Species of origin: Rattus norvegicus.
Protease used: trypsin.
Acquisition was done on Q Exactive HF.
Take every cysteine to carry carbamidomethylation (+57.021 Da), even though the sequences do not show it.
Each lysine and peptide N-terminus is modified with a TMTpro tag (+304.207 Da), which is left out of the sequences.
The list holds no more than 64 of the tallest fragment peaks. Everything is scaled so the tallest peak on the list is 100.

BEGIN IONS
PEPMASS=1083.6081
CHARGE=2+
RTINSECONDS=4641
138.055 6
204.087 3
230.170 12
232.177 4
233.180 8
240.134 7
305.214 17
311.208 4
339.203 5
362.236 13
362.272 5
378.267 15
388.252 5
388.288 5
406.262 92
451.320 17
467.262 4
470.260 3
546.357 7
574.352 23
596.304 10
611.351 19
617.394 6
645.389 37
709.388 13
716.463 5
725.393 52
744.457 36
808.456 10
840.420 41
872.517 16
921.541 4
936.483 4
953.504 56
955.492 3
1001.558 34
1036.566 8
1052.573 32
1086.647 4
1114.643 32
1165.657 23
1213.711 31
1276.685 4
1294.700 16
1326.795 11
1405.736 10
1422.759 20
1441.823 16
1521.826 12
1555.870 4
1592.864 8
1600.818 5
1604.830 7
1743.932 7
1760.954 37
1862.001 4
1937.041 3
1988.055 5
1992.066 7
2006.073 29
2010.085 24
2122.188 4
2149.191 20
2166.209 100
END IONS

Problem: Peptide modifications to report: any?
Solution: Modifications to report: none.

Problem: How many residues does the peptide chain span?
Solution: Residues: 14.

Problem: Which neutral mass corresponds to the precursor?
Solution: M = (m/z − 1.00728) × 2 = 2165.202 Da.

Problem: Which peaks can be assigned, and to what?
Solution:
y1	451.320
y2	611.351
y3	725.393
y4	840.420
y5	953.504
y6	1052.573
y7	1165.657
y8	1294.700
y9	1422.759
y10	1521.826
y11	1592.864
y13	1760.954
b1	406.262
b3	574.352
b4	645.389
b5	744.457
b6	872.517
b7	1001.558
b8	1114.643
b9	1213.711
b10	1326.795
b11	1441.823
b12	1555.870
y5-NH3	936.483
y8-H2O	1276.685
y9-NH3	1405.736
y13-NH3	1743.932
a1	378.267
a3	546.357
a4	617.394
a5	716.463
a8	1086.647
precursor	2166.209
int. PAA	240.134
int. PAAV	339.203
int. PAAVQ	467.262
int. VQEL	470.260
int. PAAVQE	596.304
cleaved tag	305.214

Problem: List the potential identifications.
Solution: TPAAVQELVLDNCK
Probability correct: 99%

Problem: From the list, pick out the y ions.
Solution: y1, y2, y3, y4, y5, y6, y7, y8, y9, y10, y11 and y13.

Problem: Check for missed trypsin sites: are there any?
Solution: No, none.

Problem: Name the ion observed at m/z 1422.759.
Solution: The peak at m/z 1422.759 is y9: the last 9 residues (QELVLDNCK), charge 1+.

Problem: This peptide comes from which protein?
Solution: Acidic leucine-rich nuclear phosphoprotein 32 family member B (Anp32b, Q9EST6), residues 15 to 28.